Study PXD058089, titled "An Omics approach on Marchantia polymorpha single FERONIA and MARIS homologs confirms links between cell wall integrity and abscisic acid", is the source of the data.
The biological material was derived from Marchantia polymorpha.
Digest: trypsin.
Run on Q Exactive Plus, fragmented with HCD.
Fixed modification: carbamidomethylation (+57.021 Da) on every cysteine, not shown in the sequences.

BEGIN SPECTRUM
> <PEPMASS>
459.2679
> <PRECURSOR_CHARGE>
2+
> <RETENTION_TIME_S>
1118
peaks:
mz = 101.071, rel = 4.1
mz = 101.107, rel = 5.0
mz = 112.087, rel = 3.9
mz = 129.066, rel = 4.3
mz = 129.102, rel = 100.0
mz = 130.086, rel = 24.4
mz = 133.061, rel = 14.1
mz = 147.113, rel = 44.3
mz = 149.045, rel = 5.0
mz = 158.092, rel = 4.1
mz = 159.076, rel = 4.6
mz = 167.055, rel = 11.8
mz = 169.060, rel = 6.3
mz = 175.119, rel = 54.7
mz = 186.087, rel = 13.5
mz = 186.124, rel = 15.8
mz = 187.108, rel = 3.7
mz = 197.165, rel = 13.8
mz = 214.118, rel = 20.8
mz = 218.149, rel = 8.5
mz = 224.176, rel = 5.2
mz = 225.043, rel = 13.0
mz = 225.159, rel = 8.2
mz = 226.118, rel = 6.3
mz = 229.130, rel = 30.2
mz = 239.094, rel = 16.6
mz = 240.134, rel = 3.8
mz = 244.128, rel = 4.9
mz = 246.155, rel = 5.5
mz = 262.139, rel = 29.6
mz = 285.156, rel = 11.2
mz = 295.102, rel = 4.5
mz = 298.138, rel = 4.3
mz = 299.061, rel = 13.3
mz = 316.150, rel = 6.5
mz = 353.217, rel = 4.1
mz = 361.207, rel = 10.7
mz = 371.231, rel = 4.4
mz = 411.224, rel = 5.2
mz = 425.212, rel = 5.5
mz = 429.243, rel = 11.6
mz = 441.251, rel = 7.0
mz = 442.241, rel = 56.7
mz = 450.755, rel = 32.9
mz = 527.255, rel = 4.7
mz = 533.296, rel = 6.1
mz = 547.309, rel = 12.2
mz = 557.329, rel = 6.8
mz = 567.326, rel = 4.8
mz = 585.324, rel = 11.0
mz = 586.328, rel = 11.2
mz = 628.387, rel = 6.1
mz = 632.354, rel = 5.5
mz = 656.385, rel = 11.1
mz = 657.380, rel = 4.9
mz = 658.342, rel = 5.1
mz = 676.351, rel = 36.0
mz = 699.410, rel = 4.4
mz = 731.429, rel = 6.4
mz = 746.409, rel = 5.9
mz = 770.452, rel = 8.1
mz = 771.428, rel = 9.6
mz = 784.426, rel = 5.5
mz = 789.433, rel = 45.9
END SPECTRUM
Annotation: {"y1 +K": 147.113, "y2 +D": 262.139, "y3 +V": 361.207, "y5 +SV": 547.309, "y6 +E": 676.351, "y7 +L": 789.433, "b3 +KLE": 371.231, "b5 +SV": 557.329, "b7 +VD": 771.428, "y1-H2O": 129.102, "y1-NH3": 130.086, "y2-H2O": 244.128, "y6-H2O": 658.342, "b2-H2O": 224.176, "b2-NH3": 225.159, "b3-H2O": 353.217, "a1": 101.107, "precursor-NH3^2": 450.755, "int ESV-H2O": 298.138, "int ESV": 316.150}
Shortlist: {"KLESVVDK": "99%"}
Mods: none
Elemental formula: C40H72N10O14
Calculated mass: 916.5229 Da
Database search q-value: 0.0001
Stretches of unproven order: S4-V5